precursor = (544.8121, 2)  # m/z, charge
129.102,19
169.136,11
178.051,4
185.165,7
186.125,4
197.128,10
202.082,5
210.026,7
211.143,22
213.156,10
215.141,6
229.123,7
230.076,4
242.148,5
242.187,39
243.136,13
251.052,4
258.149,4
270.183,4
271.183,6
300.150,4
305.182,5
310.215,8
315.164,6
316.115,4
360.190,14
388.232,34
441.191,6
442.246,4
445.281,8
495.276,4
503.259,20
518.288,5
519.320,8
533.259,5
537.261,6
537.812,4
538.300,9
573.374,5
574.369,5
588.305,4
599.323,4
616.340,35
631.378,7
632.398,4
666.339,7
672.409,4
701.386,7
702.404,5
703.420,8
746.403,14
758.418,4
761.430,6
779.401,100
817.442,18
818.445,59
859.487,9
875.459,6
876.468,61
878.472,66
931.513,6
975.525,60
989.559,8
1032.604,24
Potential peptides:
  IPVYLDGGVR (very high, 99%)
Formula: C50H81N13O14 | Monoisotopic mass: 1087.6026 Da | Error: +6.5 ppm | Share of listed intensity explained: 45% | Bonds covered: 7 of 9 | Organism: Oryza sativa | Order taken from the database: G8-R10
Fragment ions:
388.232,y4+
503.259,y5+
616.340,y6+
779.401,y7+
878.472,y8+
975.525,y9+
211.143,b2+
310.215,b3+
701.386,b6+
758.418,b7+
599.323,y6-NH3+
197.128,internal PV
230.076,internal DGG
360.190,internal PVY
588.305,internal PVYLD

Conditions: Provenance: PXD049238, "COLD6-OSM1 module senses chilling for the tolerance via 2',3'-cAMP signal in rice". organism=Oryza sativa. Digestion of the proteins employed trypsin. Data acquired on TripleTOF 5600.